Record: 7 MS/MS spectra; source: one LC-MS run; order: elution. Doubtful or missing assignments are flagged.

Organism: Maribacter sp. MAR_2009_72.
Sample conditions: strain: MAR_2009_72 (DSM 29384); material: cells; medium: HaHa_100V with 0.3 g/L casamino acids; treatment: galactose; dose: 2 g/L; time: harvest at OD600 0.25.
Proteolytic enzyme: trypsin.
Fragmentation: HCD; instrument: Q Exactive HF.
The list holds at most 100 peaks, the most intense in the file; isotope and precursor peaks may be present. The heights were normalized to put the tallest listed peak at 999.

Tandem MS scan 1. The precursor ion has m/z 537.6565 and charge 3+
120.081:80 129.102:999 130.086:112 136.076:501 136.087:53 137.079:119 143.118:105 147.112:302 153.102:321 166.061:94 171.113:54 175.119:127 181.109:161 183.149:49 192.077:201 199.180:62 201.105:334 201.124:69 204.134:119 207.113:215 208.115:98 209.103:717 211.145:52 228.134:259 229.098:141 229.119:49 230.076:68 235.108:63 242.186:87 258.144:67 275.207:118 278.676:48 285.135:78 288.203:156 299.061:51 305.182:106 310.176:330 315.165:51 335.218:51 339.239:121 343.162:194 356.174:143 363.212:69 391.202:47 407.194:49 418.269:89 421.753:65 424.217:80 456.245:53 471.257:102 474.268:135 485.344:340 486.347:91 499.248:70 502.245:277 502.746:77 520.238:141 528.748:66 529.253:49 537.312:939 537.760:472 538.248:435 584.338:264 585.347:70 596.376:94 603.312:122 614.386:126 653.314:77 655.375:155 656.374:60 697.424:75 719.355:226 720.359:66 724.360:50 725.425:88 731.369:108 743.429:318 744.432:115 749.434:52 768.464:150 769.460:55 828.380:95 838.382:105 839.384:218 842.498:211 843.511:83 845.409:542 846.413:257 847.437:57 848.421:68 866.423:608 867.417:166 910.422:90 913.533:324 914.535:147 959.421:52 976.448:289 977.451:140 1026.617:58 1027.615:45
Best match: IKNDLIAVEEPIKK with an M+1 precursor, near certain
Modified residues: none | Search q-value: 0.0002
Peak identities: y1-H2O 129.102, y1-NH3 130.086, y1 147.112, b2 242.186, y2 275.207, int PIK 339.239, int NDL 343.162, y6-H2O++ 363.212, y7++ 421.753, int NDLI 456.245, b4 471.257, y4 485.344, y4 isotope 486.347, b5 584.338, b5 isotope 585.347, y5-H2O 596.376, y5 614.386, b6 697.424, y6-H2O 725.425, y6 743.429, y6 isotope 744.432, b7 768.464, b7 isotope 769.460, y7 842.498, y8 913.533, y8 isotope 914.535, y9 1026.617, y9 isotope 1027.615

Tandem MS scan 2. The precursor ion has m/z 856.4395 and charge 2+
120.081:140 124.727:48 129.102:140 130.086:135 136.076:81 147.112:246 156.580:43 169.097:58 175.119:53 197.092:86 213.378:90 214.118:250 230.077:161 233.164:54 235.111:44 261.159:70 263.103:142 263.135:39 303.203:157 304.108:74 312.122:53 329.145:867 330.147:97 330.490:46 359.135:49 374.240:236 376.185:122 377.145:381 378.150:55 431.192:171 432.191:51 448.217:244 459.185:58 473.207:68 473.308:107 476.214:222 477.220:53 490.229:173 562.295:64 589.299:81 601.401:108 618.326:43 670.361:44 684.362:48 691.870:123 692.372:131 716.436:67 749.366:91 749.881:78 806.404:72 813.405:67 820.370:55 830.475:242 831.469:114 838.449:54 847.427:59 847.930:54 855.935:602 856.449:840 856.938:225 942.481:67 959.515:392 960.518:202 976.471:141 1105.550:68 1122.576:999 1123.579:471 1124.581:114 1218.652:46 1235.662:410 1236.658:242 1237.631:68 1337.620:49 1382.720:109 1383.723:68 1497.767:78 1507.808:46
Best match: VNDFLYENDKVAGVK with an M+1 precursor, near certain
Modified residues: none | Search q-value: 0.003
Peak identities: imm. F 120.081, y1-H2O 129.102, y1-NH3 130.086, imm. Y 136.076, y1 147.112, b2-NH3 197.092, b2 214.118, int ND 230.077, int FL-CO 233.164, int FL 261.159, int DF 263.103, y3 303.203, b3-NH3 312.122, b3 329.145, b3 isotope 330.147, y4 374.240, int DFL 376.185, int NDF 377.145, int NDF isotope 378.150, a4 448.217, b4-NH3 459.185, y5 473.308, b4 476.214, b4 isotope 477.220, int NDFL 490.229, b5 589.299, y6 601.401, y12++ 691.870, y12++ isotope 692.372, y7 716.436, y14++ 806.404, y8 830.475, parent-NH3++ 847.427, parent-NH3++ isotope 847.930, parent++ 855.935, y9-NH3 942.481, y9 959.515, y9 isotope 960.518, y10-NH3 1105.550, y10 1122.576, y10 isotope 1123.579, y10 2nd isotope 1124.581, y11 1235.662, y11 isotope 1236.658, y12 1382.720, y12 isotope 1383.723, y13 1497.767

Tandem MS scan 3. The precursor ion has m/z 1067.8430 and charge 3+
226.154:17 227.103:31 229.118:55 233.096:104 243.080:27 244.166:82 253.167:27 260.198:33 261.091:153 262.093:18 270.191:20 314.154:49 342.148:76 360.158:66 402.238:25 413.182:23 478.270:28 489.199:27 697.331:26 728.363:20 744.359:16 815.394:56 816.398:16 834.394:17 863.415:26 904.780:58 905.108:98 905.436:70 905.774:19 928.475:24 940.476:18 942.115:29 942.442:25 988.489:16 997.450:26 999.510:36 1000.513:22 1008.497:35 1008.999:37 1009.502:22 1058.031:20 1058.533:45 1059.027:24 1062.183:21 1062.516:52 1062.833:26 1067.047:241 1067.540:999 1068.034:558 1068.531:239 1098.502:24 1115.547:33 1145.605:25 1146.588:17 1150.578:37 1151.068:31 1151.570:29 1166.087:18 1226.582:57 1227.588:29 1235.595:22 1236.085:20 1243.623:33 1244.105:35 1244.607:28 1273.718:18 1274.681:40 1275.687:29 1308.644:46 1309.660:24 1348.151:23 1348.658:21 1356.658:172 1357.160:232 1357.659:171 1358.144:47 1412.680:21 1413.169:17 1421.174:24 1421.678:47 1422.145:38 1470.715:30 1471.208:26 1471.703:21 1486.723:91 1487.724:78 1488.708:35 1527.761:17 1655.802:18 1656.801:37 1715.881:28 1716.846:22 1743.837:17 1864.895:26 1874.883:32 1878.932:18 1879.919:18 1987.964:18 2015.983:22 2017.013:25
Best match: EMVEPEWANVHYTKPDFQAISYYSAPK with an M+1 precursor, near certain
Modified residues: none | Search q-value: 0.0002
Peak identities: y2-H2O 226.154, int EP 227.103, int VE 229.118, a2 233.096, b2-H2O 243.080, y2 244.166, b2 261.091, b2 isotope 262.093, b3-H2O 342.148, b3 360.158, y4 402.238, int PEW 413.182, b4 489.199, int PEWANV 697.331, y6 728.363, y7 815.394, y7 isotope 816.398, y8 928.475, y9 999.510, y9 isotope 1000.513, y17++ 1008.497, y17++ isotope 1008.999, y17++ 2nd isotope 1009.502, y18++ 1058.031, y18++ isotope 1058.533, y18++ 2nd isotope 1059.027, y20++ 1150.578, y21++ 1243.623, y23-NH3++ 1348.151, y23-NH3++ isotope 1348.658, y23++ 1356.658, y23++ isotope 1357.160, y23++ 2nd isotope 1357.659, y24-NH3++ 1412.680, y24++ 1421.174, y24++ isotope 1421.678, y25++ 1470.715, y25++ isotope 1471.208, y25++ 2nd isotope 1471.703, y13 1486.723, y13 isotope 1487.724, y15 1715.881, y16 1878.932, y17 2015.983

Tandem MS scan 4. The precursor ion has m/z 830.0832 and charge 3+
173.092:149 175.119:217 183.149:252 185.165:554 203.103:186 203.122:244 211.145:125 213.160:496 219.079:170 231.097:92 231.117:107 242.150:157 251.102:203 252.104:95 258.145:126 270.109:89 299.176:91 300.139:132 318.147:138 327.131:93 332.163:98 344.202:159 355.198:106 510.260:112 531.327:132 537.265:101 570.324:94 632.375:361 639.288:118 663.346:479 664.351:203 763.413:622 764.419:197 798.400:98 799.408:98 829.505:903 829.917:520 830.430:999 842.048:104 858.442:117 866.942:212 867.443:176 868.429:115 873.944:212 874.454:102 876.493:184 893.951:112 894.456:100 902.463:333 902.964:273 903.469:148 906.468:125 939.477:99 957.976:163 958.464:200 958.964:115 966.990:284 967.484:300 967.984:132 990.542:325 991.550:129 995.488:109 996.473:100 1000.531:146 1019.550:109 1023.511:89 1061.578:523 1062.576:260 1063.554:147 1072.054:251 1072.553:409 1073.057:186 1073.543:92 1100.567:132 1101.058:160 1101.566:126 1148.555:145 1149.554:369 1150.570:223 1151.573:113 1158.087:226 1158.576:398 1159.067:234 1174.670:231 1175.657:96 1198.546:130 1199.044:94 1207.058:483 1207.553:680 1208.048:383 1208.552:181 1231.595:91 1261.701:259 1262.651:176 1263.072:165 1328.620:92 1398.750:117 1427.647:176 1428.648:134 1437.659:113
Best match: ATN(+0.98)GPIEAGYNHSIANIMTTAALR with an M+1 precursor, very likely
Modified residues: deamidation on N3
Peak identities: b2 173.092, y1 175.119, b3-H2O 270.109, b4-H2O 327.131, y5 531.327, b6-H2O 537.265, y6 632.375, y7 763.413, y7 isotope 764.419, y16-NH3++ 858.442, y16++ 866.942, y16++ isotope 867.443, y8 876.493, y17-NH3++ 893.951, y17-NH3++ isotope 894.456, y17++ 902.463, y17++ isotope 902.964, y17++ 2nd isotope 903.469, y18-H2O++ 957.976, y18-NH3++ 958.464, y18-NH3++ isotope 958.964, y18++ 966.990, y18++ isotope 967.484, y18++ 2nd isotope 967.984, y9 990.542, y9 isotope 991.550, y19++ 1023.511, y10 1061.578, y10 isotope 1062.576, y20-NH3++ 1063.554, y20++ 1072.054, y20++ isotope 1072.553, y20++ 2nd isotope 1073.057, y21++ 1100.567, b23-NH3++ 1148.555, y22-NH3++ 1149.554, y22++ 1158.087, y11 1174.670, y12 1261.701, y13 1398.750

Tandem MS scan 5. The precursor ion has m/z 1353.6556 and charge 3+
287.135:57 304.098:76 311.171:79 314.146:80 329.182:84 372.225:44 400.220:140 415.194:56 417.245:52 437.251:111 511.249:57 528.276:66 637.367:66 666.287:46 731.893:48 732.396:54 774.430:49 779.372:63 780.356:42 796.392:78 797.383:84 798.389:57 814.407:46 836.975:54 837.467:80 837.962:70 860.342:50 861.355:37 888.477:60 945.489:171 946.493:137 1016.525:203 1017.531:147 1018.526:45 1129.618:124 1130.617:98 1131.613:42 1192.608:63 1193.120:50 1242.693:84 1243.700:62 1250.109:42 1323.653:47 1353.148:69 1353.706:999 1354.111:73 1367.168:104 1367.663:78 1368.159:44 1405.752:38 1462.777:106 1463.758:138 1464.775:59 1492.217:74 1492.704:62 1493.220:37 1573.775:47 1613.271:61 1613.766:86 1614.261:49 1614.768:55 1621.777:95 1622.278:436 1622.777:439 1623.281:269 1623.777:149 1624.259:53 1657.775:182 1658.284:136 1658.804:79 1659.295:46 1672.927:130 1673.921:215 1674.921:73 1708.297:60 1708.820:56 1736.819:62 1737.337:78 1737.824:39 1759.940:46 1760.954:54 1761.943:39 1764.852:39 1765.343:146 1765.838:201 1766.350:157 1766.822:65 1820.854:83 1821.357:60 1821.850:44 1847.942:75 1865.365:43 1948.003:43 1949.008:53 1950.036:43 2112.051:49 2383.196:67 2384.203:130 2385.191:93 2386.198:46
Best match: ITNAQGGTAPYSYSFDGGGTYTSSPIGYLLAGNHTVYVR with an M+3 precursor, near certain
Modified residues: none | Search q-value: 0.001
Peak identities: int TNA 287.135, b3-H2O 311.171, int NAQ 314.146, b3 329.182, a4 372.225, b4 400.220, int TNAQ 415.194, y3 437.251, b5-NH3 511.249, b5 528.276, y5 637.367, y13++ 731.893, y13++ isotope 732.396, y6 774.430, b9-H2O 796.392, b9-NH3 797.383, b9-NH3 isotope 798.389, b9 814.407, y15++ 836.975, y7 888.477, y8 945.489, y8 isotope 946.493, y9 1016.525, y9 isotope 1017.531, y9 2nd isotope 1018.526, y10 1129.618, y10 isotope 1130.617, y10 2nd isotope 1131.613, y11 1242.693, y11 isotope 1243.700, y12 1405.752, y13 1462.777, y30-NH3++ 1613.271, y30-NH3++ isotope 1613.766, y30-NH3++ 2nd isotope 1614.261, y30-NH3++ 3rd isotope 1614.768, y30++ 1621.777, y30++ isotope 1622.278, y30++ 2nd isotope 1622.777, y30++ 3rd isotope 1623.281, y15 1672.927, y15 isotope 1673.921, y15 2nd isotope 1674.921, y16 1759.940, y16 isotope 1760.954, y16 2nd isotope 1761.943, y34++ 1764.852, y34++ isotope 1765.343, y34++ 2nd isotope 1765.838, y34++ 3rd isotope 1766.350, y18 1948.003, y18 isotope 1949.008, y23 2383.196, y23 isotope 2384.203, y23 2nd isotope 2385.191, y23 3rd isotope 2386.198

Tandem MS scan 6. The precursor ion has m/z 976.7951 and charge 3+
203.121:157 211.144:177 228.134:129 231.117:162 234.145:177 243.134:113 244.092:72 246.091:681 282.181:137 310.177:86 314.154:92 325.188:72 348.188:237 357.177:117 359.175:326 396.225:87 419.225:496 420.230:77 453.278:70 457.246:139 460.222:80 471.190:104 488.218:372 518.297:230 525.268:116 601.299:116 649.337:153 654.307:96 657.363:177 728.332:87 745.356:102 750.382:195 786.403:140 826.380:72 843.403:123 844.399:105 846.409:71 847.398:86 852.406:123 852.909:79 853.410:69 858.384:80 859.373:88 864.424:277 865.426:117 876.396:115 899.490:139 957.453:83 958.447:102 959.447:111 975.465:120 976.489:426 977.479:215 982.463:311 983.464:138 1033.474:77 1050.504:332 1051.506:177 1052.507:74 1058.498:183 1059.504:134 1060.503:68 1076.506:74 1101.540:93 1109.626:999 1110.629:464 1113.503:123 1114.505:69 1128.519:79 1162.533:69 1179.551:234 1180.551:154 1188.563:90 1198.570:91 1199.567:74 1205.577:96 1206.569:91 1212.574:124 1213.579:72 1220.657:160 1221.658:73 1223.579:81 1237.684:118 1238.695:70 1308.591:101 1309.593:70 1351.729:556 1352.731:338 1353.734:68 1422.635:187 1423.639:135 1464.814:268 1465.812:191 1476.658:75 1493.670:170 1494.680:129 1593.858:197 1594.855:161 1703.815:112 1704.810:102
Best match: VMLNGTEMVTFPIANEEWNTMVANSK with an M+2 precursor, near certain
Modified residues: none | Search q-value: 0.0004
Peak identities: a2 203.121, b2 231.117, y2 234.145, int PIA 282.181, y3 348.188, int MLN 359.175, int PIAN 396.225, y4 419.225, y4 isotope 420.230, y5 518.297, int PIANE 525.268, y6 649.337, int PIANEE 654.307, b7-NH3 728.332, b7 745.356, y7 750.382, y15-H2O++ 843.403, y8-H2O 846.409, y8-NH3 847.398, y15++ 852.406, y15++ isotope 852.909, y15++ 2nd isotope 853.410, b8-H2O 858.384, b8-NH3 859.373, y8 864.424, y8 isotope 865.426, b8 876.396, b9-H2O 957.453, b9-NH3 958.447, b9-NH3 isotope 959.447, y9-NH3 1033.474, y9 1050.504, y9 isotope 1051.506, y9 2nd isotope 1052.507, b10-H2O 1058.498, b10-H2O isotope 1059.504, b10-H2O 2nd isotope 1060.503, b10 1076.506, y10 1179.551, y10 isotope 1180.551, b11-H2O 1205.577, b11-H2O isotope 1206.569, b11 1223.579, y11 1308.591, y11 isotope 1309.593, y12 1422.635, y12 isotope 1423.639, y13 1493.670, y13 isotope 1494.680, y15 1703.815, y15 isotope 1704.810

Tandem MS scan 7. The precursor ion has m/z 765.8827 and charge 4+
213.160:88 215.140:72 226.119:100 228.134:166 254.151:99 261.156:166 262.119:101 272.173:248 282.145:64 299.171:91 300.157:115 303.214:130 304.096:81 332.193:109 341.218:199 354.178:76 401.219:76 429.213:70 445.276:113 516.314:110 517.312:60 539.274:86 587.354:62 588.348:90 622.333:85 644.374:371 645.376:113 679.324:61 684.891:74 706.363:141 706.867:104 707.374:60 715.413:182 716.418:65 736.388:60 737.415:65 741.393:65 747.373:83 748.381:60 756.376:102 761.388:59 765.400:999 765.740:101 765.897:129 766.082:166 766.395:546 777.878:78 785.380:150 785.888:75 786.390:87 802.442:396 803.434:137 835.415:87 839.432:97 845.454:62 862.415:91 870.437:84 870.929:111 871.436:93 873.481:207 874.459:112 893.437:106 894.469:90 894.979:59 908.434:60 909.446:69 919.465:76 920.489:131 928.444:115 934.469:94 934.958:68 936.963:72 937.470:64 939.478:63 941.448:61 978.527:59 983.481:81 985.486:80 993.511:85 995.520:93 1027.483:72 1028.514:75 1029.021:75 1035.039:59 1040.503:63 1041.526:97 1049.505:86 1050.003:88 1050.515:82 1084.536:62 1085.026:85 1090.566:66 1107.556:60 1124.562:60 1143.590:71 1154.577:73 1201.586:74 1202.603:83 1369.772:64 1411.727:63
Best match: EGLFNDVDIALHWHPGAQNAASAGAALANK with an M+2 precursor, likely / EGLFN(+0.98)DVDIALHWHPGAQNAASAGAALANK with an M+1 precursor, long shot
Either deamidation, or the instrument picked a heavier isotope.
Peak identities (top candidate): int PGA 226.119, y2 261.156, b3-H2O 282.145, int LAN 299.171, b3 300.157, y3 332.193, int PGAQ 354.178, b4-H2O 429.213, y4 445.276, y5 516.314, y6 587.354, y7 644.374, y7 isotope 645.376, y16++ 706.363, y16++ isotope 706.867, y16++ 2nd isotope 707.374, y8 715.413, y8 isotope 716.418, y9 802.442, y10 873.481, b17-NH3++ 928.444, b17++ 936.963, b17++ isotope 937.470, y21++ 1028.514, y21++ isotope 1029.021, y12-NH3 1041.526, b19-NH3++ 1049.505, b19-NH3++ isotope 1050.003, b20-H2O++ 1084.536, y16 1411.727